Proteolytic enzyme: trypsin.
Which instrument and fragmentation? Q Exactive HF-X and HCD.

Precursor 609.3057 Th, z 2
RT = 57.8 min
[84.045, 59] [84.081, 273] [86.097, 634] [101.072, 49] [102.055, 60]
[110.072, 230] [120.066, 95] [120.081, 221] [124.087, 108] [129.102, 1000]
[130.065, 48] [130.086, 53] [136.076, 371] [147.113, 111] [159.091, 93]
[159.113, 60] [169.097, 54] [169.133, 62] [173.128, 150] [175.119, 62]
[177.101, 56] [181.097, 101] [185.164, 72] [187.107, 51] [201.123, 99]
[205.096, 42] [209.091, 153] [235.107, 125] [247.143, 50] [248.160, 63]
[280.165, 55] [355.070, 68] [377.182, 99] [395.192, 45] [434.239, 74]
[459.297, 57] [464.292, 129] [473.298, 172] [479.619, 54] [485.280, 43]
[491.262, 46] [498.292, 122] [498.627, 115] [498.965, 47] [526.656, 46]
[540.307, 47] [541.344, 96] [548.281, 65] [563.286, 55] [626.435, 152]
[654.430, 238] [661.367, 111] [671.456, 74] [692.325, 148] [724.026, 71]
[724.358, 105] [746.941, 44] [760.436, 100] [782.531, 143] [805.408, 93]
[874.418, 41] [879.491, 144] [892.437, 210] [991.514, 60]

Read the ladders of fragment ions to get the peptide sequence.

Neutral mass 1216.597 Da (precursor m/z 609.3057, 2+).

y series, C-terminal residue first, counted from water plus a proton (19.018):
y1 147.113: +128.095 = K
y2 248.160: +101.047 = T
y3 434.239: +186.079 = W
y4 563.286: +129.047 = E
y5 692.325: +129.039 = E
y6 805.408: +113.083 = L/I
y7 892.437: +87.029 = S
y8 991.514: +99.077 = V
The gap from the last y ion to the whole peptide (MH+) is 226.09, which corresponds to maybe E + P; order not shown

These singly charged ions give only part of the sequence: <gap 226.09>VSLEEWTK. L is written for L/I.

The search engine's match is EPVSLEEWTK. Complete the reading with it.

EP weighs 226.095, for the gap of 226.09.
Peptide mass: 1216.598 Da (calculated).

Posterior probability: 0.99
What each peak is: 84.045 is imm. E-H2O, 84.081 is imm. K-NH3, 86.097 is imm. L/I, 102.055 is a1, 129.102 is y1-H2O, 130.086 is y1-NH3, 147.113 is y1, 159.091 is imm. W, 209.091 is b2-H2O, 248.160 is y2, 395.192 is b4-H2O, 434.239 is y3, 563.286 is y4, 692.325 is y5, 805.408 is y6, 892.437 is y7, 991.514 is y8